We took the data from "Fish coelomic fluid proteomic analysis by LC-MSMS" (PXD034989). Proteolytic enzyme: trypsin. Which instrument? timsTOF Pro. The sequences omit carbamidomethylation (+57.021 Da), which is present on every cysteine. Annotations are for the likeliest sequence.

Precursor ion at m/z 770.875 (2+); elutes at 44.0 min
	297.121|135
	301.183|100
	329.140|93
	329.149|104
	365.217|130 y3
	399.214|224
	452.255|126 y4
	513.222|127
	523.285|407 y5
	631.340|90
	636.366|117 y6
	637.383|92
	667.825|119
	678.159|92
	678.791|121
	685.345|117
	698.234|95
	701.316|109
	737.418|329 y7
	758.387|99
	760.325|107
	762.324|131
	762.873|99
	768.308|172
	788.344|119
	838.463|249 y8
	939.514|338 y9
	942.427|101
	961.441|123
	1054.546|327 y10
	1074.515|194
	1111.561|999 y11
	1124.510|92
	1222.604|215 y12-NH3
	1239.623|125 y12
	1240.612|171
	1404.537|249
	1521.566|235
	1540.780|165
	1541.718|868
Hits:
- TAEQGDTTTLASFAK	0.99
Modifications: none; Molecular formula: C65H105N17O26; Theoretical neutral mass: 1539.7417 Da; Share of listed intensity explained: 43%; Bond coverage: 10 of 14